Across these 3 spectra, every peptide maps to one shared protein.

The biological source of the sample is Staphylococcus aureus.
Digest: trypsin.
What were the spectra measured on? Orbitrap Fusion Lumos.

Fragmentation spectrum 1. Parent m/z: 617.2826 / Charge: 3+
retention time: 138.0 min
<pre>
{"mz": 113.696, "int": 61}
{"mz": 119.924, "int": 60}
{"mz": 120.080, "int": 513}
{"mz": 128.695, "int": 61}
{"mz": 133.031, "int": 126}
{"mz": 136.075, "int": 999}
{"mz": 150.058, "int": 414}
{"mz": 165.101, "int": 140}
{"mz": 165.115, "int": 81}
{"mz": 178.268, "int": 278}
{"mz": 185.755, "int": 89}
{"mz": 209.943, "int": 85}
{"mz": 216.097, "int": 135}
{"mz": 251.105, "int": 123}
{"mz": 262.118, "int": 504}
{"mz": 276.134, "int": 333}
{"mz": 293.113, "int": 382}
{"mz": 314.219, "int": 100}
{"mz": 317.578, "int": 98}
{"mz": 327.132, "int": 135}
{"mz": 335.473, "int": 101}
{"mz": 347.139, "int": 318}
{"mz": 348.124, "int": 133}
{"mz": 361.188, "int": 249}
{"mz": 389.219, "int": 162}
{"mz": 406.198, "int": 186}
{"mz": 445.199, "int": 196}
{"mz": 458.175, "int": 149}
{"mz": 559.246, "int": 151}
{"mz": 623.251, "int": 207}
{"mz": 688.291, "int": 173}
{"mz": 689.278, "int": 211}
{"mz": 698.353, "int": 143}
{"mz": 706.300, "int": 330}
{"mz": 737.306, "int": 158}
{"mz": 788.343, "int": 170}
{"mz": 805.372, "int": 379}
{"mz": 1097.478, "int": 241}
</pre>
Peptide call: FNVSEEVYEIFQNTM - 99%
Assigned peaks: 120.080 immonium F, 136.075 immonium Y, 150.058 y1, 216.097 internal NT, 251.105 y2, 262.118 b2, 276.134 internal FQ, 293.113 internal YE, 347.139 y3-H2O, 348.124 y3-NH3, 361.188 b3, 389.219 internal IFQ, 406.198 internal YEI, 559.246 b5-H2O, 623.251 y5-NH3, 688.291 b6-H2O, 689.278 b6-NH3, 706.300 b6, 788.343 b7-NH3, 805.372 b7, 1097.478 b9

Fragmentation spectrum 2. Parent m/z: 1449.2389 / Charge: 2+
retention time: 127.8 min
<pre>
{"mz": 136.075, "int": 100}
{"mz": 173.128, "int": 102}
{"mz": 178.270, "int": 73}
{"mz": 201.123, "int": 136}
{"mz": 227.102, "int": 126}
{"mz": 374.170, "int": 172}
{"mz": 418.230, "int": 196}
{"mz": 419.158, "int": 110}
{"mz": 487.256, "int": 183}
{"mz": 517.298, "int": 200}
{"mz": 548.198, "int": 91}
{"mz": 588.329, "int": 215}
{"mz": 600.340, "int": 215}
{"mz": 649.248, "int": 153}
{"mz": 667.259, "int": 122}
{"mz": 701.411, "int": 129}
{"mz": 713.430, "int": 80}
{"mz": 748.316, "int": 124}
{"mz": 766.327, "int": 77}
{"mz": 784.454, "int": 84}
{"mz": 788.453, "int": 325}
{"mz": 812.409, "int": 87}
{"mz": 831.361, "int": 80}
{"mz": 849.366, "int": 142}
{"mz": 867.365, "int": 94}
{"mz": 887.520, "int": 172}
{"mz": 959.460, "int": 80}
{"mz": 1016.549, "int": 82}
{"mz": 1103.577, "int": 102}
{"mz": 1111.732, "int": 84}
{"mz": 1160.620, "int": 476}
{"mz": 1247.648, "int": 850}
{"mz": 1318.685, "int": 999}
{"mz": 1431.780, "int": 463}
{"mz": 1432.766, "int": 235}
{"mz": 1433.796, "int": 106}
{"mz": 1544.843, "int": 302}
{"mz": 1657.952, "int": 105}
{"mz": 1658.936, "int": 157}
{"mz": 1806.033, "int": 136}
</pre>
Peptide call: TVYGSEETPEFLLLASGSEVSLAVEAAK - 99%
Assigned peaks: 136.075 immonium Y, 173.128 a2, 201.123 b2, 227.102 internal PE, 374.170 internal PEF, 418.230 y4, 487.256 internal PEFL, 517.298 y5, 588.329 y6, 600.340 internal PEFLL, 701.411 y7, 748.316 b7-H2O, 766.327 b7, 788.453 y8, 849.366 b8-H2O, 867.365 b8, 887.520 y9, 1016.549 y10, 1103.577 y11, 1160.620 y12, 1247.648 y13, 1318.685 y14, 1431.780 y15, 1544.843 y16, 1657.952 y17

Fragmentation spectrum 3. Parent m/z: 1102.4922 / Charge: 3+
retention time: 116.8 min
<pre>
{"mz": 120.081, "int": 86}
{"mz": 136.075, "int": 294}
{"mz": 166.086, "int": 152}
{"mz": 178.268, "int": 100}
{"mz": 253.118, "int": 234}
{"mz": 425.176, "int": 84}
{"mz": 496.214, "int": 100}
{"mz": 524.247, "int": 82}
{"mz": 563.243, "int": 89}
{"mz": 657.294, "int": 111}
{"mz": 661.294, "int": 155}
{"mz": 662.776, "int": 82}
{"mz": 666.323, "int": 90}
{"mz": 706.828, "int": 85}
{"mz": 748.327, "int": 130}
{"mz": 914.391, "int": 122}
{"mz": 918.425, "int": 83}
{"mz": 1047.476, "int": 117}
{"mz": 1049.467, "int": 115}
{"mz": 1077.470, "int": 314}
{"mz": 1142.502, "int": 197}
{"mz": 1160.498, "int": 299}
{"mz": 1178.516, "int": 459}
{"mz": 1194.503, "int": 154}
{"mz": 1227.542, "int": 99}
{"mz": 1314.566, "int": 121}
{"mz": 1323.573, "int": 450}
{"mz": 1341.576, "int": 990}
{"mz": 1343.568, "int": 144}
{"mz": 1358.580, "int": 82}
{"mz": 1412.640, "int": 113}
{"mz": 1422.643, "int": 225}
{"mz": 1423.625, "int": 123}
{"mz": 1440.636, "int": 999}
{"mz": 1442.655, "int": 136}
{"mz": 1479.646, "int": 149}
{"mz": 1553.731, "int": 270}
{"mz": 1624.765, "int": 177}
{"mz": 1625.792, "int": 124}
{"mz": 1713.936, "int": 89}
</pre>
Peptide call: EGYNVVDHYTYVLASDGDLM(+15.99)EGISHEAASF - 98%
Assigned peaks: 120.081 immonium F, 136.075 immonium Y, 166.086 y1, 253.118 y2, 425.176 internal SHEA, 524.247 y10++, 563.243 b5, 661.294 y6, 662.776 b11-NH3++, 748.327 y7, 914.391 b8, 918.425 y9, 1047.476 y10, 1049.467 a9, 1077.470 b9, 1160.498 b10-H2O, 1178.516 b10, 1194.503 y11, 1314.566 b24-NH3++, 1323.573 b11-H2O, 1341.576 b11, 1412.640 y26-H2O++, 1422.643 y13, 1423.625 b12-NH3, 1440.636 b12, 1479.646 y14, 1553.731 b13, 1624.765 b14

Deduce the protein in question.
Transketolase (tkt, P66962).

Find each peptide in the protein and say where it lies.
EGYNVVDHYTYVLASDGDLMEGISHEAASF (141-170), FNVSEEVYEIFQNTM (285-299), TVYGSEETPEFLLLASGSEVSLAVEAAK (542-569).

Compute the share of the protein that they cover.
Coverage by residue: 73 of 662 (11%).